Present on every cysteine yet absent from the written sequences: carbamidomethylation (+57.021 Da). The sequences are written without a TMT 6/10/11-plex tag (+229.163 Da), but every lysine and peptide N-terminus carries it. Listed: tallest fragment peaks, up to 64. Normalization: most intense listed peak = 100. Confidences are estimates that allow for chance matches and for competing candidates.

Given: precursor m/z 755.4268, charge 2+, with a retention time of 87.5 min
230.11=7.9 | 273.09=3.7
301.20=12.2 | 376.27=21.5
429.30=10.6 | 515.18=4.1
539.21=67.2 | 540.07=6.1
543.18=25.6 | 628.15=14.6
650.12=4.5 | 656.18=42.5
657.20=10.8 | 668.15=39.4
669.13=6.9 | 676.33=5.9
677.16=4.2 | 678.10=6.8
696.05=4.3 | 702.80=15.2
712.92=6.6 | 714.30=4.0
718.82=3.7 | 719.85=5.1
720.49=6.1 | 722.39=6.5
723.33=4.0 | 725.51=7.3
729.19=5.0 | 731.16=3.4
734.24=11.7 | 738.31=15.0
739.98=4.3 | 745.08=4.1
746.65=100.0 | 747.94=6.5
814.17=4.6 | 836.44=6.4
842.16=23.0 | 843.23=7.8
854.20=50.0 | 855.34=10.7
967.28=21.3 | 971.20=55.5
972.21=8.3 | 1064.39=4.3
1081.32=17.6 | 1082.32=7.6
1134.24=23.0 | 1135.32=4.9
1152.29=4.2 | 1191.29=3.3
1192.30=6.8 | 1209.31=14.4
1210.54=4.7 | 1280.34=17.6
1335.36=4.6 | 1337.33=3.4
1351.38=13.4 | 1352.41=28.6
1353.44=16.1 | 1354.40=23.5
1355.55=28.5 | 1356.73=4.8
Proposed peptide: AQNLWEYK
Match confidence: 99%
Error: -0.2 ppm; Intensity explained: 68%; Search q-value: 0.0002; From protein: Probable leucine--tRNA ligase, mitochondrial (Lars2, Q8VDC0); Position in protein: 724-731; Species: Mus musculus; Stretches of unproven order: none
Annotation: 746.65: precursor-H2O++; 539.21: y2; 971.20: b6; 854.20: y4; 656.18: b4; 668.15: y3; 543.18: b3; 842.16: b5; 1134.24: b7; 376.27: y1; 967.28: y5; 1081.32: y6; 628.15: a4; 1209.31: y7; 301.20: b1; 657.20: b4 isotope; 855.34: y4 isotope; 429.30: b2; 972.21: b6 isotope; 843.23: b5 isotope; 1082.32: y6 isotope; 669.13: y3 isotope; 1192.30: y7-NH3; 540.07: y2 isotope; 1135.32: b7 isotope; 814.17: a5; 650.12: y3-H2O; 1064.39: y6-NH3; 515.18: a3; 273.09: a1; 1191.29: y7-H2O

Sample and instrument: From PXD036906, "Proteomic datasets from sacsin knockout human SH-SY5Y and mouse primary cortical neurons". The sample originates from Mus musculus. Digestion enzyme: trypsin. Precursors were fragmented using CID. Fragments were measured at unit resolution, so match them within 0.5 m/z.